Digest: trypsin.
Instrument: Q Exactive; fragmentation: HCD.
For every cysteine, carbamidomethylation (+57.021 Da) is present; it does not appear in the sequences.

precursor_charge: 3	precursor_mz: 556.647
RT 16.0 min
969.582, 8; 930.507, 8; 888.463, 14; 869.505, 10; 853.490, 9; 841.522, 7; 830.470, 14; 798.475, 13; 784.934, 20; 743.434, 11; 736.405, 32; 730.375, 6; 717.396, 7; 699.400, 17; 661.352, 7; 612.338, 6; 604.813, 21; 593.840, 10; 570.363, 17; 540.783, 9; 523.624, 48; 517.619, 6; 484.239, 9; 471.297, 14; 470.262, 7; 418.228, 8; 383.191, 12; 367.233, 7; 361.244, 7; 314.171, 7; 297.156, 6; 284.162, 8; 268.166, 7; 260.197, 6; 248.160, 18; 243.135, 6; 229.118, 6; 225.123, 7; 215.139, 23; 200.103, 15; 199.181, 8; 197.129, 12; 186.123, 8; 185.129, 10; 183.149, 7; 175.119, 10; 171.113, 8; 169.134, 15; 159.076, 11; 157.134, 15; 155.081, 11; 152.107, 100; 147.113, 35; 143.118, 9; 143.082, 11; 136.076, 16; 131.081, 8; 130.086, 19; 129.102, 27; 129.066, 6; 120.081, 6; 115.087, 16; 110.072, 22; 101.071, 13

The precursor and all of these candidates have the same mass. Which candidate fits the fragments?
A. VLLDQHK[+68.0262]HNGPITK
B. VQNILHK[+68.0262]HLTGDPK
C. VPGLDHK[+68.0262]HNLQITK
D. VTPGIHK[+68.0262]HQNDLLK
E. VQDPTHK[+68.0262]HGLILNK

C, sequence VPGLDHK[+68.0262]HNLQITK. Count of matched b and y ions: 4 for A, 2 for B, 9 for C, 3 for D and 3 for E.

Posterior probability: 99%
Fragment annotation: [(147.113, "y1"), (248.160, "y2"), (361.244, "y3"), (853.490, "y7"), (593.840, "y9^2"), (736.405, "y12^2"), (784.934, "y13^2"), (523.624, "y13^3"), (197.129, "b2"), (367.233, "b4"), (129.102, "y1-H2O"), (130.086, "y1-NH3"), (471.297, "y4-H2O"), (699.400, "y6-NH3"), (169.134, "a2"), (268.166, "int PGL"), (383.191, "int PGLD"), (101.071, "Q immonium"), (110.072, "H immonium")]